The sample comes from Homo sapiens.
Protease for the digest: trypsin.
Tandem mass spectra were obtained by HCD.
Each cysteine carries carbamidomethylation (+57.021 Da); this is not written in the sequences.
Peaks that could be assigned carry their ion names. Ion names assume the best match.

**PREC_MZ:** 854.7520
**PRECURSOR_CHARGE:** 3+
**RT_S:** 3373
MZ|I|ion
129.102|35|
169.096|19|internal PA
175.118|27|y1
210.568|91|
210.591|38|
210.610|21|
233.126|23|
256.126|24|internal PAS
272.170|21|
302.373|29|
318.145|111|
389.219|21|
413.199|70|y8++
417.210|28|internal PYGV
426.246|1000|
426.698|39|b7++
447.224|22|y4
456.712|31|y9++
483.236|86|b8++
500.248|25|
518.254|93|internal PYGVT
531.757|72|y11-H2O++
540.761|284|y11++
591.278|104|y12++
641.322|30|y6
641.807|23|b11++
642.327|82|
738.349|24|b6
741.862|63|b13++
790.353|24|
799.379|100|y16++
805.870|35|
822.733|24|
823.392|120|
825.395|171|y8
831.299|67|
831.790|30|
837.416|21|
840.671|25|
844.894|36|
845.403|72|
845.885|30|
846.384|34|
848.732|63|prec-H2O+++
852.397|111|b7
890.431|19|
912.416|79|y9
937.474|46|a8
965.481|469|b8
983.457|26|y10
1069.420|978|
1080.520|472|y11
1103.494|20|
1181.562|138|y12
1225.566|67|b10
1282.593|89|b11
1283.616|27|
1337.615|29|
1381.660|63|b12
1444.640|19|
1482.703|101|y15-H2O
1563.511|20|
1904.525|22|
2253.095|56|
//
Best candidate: [Gln->pyro-Glu]-QVRDQQNLPYGVTPASPSGHSQGR
Reliability: almost certain, 99%
Molecular formula: C108H168N36O37
Mass error: -1.1 ppm
Cleavages seen: 13 of 23
Source protein: Serine/threonine-protein kinase MARK2 (MARK2, Q7KZI7)
Protein positions: 604-627
Protein's organism: Homo sapiens
Precursor neutral mass: 2561.234 Da